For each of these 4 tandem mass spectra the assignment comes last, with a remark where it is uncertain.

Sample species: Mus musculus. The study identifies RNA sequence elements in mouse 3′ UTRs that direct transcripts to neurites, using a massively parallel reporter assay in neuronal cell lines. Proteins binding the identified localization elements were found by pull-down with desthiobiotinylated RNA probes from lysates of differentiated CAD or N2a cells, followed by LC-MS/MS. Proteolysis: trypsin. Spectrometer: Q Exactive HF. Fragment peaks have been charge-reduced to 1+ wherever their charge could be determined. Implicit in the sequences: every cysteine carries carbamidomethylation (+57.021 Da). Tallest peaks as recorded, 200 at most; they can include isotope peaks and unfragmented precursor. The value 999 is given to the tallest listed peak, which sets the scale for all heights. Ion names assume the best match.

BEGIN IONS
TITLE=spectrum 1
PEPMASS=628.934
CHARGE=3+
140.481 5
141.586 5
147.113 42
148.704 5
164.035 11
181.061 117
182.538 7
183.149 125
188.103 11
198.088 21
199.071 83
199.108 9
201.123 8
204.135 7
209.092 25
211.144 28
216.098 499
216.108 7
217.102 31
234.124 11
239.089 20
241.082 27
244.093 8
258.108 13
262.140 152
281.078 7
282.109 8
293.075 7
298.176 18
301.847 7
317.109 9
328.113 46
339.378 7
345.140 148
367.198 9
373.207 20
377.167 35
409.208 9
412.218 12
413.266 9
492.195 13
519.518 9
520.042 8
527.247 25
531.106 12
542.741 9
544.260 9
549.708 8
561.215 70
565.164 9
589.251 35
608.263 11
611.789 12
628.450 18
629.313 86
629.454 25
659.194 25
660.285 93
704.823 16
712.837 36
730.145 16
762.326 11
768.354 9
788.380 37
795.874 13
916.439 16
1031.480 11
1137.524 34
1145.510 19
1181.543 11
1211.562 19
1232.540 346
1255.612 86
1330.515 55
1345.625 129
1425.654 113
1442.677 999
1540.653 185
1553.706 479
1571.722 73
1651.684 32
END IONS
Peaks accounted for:
y13-H3PO4	1442.677
b2	216.098
y11-H3PO4	1232.540
y13	1540.653
y2	262.140
b3	345.140
y12-H3PO4	1345.625
int. PI-CO	183.149
y6-H3PO4	660.285
b2-NH3	199.071
y14-H3PO4	1571.722
y5-H3PO4	561.215
y11	1330.515
b3-NH3	328.113
y1	147.113
y7-H3PO4	788.380
y3	377.167
y14-H2O	1651.684
b2 iso1	217.102
int. PI	211.144
y5	659.194
int. PISND	527.247
b2-H2O	198.088
y10-H3PO4	1145.510
int. PIS	298.176
y8-H3PO4	916.439
y4	492.195
int. QE	258.108
int. PISN	412.218
a2	188.103
int. SND	317.109
int. DQ	244.093
int. IS	201.123
Sequences that fit:
1. SQEPISNDQKVS(ph)DDDK (prob. 0.99)
Mods: phosphorylation on S12; Elemental formula: C72H118N21O36P; Protein's organism: Mus musculus; Neutral mass: 1883.780 Da

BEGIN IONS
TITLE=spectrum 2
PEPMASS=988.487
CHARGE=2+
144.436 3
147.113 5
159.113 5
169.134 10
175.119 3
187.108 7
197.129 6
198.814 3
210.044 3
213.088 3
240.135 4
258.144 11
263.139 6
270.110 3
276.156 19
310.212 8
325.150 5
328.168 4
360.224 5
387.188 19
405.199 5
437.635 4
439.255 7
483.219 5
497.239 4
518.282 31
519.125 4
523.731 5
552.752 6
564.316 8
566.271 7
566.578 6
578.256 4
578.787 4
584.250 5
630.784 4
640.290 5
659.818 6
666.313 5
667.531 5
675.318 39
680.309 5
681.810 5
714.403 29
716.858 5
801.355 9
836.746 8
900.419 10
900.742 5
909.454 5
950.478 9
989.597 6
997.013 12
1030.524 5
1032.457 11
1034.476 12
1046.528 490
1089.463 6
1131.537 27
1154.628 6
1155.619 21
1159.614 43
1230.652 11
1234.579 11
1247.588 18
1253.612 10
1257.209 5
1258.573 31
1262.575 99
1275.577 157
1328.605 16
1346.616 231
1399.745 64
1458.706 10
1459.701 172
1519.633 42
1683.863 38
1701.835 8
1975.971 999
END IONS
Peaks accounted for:
p	1975.971
b10	1262.575
b5	675.318
y14	1683.863
y4	518.282
y6	714.403
b9	1131.537
y2	276.156
y3-H2O	387.188
b8	1032.457
a10	1234.579
y2-H2O	258.144
b12	1458.706
b9++	566.271
y1	147.113
y3	405.199
b11++	680.309
b4	578.256
Sequences that fit:
1. YEERPVEEVMPVLEEK (prob. 0.90)
Mods: none; Elemental formula: C87H138N20O30S; Protein's organism: Mus musculus; Neutral mass: 1974.959 Da; Termini: one end was not made by the enzyme

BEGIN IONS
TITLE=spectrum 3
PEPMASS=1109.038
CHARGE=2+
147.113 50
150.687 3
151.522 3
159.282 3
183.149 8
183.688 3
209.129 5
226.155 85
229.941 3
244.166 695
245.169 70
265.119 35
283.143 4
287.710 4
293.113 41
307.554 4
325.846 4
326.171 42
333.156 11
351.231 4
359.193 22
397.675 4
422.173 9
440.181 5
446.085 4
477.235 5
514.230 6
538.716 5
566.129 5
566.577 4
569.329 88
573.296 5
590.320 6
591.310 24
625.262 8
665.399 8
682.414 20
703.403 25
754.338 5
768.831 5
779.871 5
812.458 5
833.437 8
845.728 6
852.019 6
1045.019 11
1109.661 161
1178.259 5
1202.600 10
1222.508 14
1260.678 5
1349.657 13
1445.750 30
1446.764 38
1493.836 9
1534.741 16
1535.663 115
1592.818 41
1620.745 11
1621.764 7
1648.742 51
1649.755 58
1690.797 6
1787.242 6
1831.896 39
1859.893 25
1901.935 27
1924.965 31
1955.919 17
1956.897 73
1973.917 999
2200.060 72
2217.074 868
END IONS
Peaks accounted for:
b17	1973.917
p	2217.074
y2	244.166
b13	1535.663
y5	569.329
y2-H2O	226.155
b17-NH3	1956.897
y2 iso1	245.169
b14 iso1	1649.755
b14	1648.742
y1	147.113
int. PID	326.171
y14	1592.818
b2	293.113
y13 iso1	1446.764
a2	265.119
y17	1924.965
y13	1445.750
y3	359.193
y6	682.414
b17-H2O	1955.919
int. FGQ	333.156
b3-H2O	422.173
y7	833.437
b5	625.262
b3	440.181
Sequences that fit:
1. EYFGQFGEIEAIELPIDPK plus a sodium ion in place of a proton (+21.982 Da), site not determined (prob. 0.40)
Neutral mass: 2216.061 Da

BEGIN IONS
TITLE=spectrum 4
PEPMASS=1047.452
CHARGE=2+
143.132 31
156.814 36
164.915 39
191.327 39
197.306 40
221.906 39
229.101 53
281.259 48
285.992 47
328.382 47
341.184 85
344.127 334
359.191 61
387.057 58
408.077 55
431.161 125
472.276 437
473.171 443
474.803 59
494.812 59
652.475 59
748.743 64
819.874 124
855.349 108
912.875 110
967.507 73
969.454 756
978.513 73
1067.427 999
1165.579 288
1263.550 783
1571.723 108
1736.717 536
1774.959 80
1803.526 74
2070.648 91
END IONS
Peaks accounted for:
y9	1067.427
y11	1263.550
y9-H3PO4	969.454
int. PMDE	473.171
y4	472.276
int. PMD	344.127
y11-H3PO4	1165.579
int. SPMD	431.161
y7	855.349
b4-H2O	341.184
b4	359.191
int. PM	229.101
Sequences that fit:
1. ASLSPMDEPVPDSES(ph)PVEK (prob. 0.80)
2. ASLSPMDEPVPDS(ph)ESPVEK (prob. 0.10)
Same sequence; the site is what is uncertain.
Protein's organism: Mus musculus; Neutral mass: 2092.889 Da